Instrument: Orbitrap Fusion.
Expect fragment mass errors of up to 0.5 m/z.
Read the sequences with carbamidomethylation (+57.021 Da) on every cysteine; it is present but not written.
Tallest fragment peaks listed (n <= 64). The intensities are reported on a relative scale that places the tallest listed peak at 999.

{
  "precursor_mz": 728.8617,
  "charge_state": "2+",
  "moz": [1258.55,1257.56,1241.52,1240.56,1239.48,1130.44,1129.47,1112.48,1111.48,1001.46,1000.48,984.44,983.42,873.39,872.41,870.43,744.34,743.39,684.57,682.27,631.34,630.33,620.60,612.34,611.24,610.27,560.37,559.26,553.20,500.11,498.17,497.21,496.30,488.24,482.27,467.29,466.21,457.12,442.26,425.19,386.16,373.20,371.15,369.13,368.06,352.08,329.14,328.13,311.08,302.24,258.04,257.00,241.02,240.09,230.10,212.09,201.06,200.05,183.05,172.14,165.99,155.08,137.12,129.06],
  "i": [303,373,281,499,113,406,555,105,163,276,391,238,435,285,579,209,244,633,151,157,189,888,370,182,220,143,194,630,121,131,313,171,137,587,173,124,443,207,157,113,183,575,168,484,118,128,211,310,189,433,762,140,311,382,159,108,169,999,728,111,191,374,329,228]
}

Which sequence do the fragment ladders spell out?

The precursor appears at m/z 728.8617 with charge 2+; its neutral mass is 1455.709 Da.

Beginning at water plus a proton (19.018), read the y ions from the C-terminus:
y 155.08: +136.06 = an unread stretch
y 302.24: +147.16 = F
y 373.20: +70.96 = A
y 488.24: +115.04 = D
y 559.26: +71.02 = A
y 630.33: +71.07 = A
y 743.39: +113.06 = L/I
y 872.41: +129.02 = E
y 1000.48: +128.07 = K/Q
y 1129.47: +128.99 = E
y 1257.56: +128.09 = K/Q
Whole peptide (MH+) minus the last y ion: 199.16 = a mass that would fit A + K/Q

b series, N-terminal residue first, counted from a proton (1.007):
b2 200.05: +199.04 = a mass that would fit A + K/Q
b3 328.13: +128.08 = K/Q
b4 457.12: +128.99 = E

Reading, N- to C-terminus: <199.04>(K/Q)E(K/Q)ELAADAF<136.06> (unresolved stretches are given as masses). L stands for leucine or isoleucine, which have the same mass.

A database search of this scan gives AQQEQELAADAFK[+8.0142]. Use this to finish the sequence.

199.04 = AQ (calculated 199.096)
136.06 = K[+8.0142] (calculated 136.109)
Calculated mass 1455.709 Da; observed 1455.709 Da.

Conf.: very strong
Fragment ions: 155.08 is y1 +K[+8.0142] | 302.24 is y2 +F | 373.20 is y3 +A | 488.24 is y4 +D | 559.26 is y5 +A | 630.33 is y6 +A | 743.39 is y7 +L | 872.41 is y8 +E | 1000.48 is y9 +Q | 1129.47 is y10 +E | 1257.56 is y11 +Q | 200.05 is b2 +AQ | 328.13 is b3 +Q | 457.12 is b4 +E | 137.12 is y1-H2O | 1111.48 is y10-H2O | 183.05 is b2-NH3 | 311.08 is b3-NH3 | 172.14 is a2 | 870.43 is a8 | 560.37 is y5 isotope | 631.34 is y6 isotope | 744.34 is y7 isotope | 873.39 is y8 isotope | 1001.46 is y9 isotope | 1130.44 is y10 isotope | 1258.55 is y11 isotope